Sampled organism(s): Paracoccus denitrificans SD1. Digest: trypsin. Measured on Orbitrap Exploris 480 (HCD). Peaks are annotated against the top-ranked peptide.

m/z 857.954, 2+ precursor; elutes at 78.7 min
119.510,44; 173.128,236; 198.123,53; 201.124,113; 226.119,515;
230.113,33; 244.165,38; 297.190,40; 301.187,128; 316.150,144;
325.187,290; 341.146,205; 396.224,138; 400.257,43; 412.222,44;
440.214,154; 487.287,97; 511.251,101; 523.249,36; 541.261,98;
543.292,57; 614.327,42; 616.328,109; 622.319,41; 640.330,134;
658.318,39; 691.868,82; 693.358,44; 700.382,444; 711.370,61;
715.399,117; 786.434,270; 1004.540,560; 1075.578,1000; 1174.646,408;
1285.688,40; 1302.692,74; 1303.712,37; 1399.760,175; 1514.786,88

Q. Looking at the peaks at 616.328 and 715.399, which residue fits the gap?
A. The two peaks differ by 99.071; this matches valine (V), residue mass 99.068.

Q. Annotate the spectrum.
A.
  244.165 y2
  301.187 y3
  400.257 y4
  487.287 y5
  616.328 y6
  715.399 y7
  786.434 y8
  1004.540 y10
  1075.578 y11
  1174.646 y12
  1399.760 y14
  700.382 y14^2+
  1514.786 y15
  201.124 b2
  316.150 b3
  541.261 b5
  640.330 b6
  711.370 b7
  1285.688 y13-NH3
  691.868 y14-NH3^2+
  523.249 b5-H2O
  622.319 b6-H2O
  693.358 b7-H2O
  173.128 a2
  198.123 int. PQ-CO
  226.119 int. PQ
  325.187 int. PQV
  341.146 int. DPQ
  396.224 int. PQVA
  440.214 int. VDPQ
  543.292 int. PQVAF
  614.327 int. PQVAFA

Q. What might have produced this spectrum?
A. TVDPQVAFAAVESVGPK
Conf.: firm

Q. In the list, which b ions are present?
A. b2, b3, b5, b6 and b7.

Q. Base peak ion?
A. Assignment for m/z 1075.578: y11, i.e. the last 11 residues (AFAAVESVGPK), charge 1+.

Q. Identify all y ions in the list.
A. y2, y3, y4, y5, y6, y7, y8, y10, y11, y12, y14 and y15.